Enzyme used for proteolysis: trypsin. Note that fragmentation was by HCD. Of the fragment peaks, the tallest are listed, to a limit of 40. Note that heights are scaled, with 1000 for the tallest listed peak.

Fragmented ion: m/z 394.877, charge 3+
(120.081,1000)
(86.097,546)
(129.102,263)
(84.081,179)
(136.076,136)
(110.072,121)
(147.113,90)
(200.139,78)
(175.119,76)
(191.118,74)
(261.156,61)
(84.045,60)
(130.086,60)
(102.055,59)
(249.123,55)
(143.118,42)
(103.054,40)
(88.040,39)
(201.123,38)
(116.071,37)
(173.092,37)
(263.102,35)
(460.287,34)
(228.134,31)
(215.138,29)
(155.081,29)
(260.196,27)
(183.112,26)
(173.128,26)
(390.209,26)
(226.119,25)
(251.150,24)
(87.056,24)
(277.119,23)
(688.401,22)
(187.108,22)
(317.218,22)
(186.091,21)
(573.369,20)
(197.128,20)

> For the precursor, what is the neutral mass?
A neutral mass of 1181.609 Da follows from (m/z − 1.00728) × 3.

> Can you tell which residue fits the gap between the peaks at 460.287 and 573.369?
It works out to 113.082, which fits leucine or isoleucine (L/I) (residue mass 113.084).

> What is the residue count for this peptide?
The peptide is 10 residues long.

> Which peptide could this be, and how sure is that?
FEAFDLAKNK
Posterior probability: 99%

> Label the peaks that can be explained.
120.081 [imm(F)], 86.097 [imm(L/I)], 129.102 [y1-H2O], 84.081 [imm(K-NH3)], 147.113 [y1], 200.139 [internal AK], 261.156 [y2], 84.045 [imm(E-H2O)], 130.086 [y1-NH3], 102.055 [imm(E)], 249.123 [a2], 88.040 [imm(D)], 263.102 [internal FD], 460.287 [y4], 87.056 [imm(N)], 277.119 [b2], 688.401 [y6], 573.369 [y5]

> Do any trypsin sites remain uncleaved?
The chain stayed uncut after K8, which makes 1.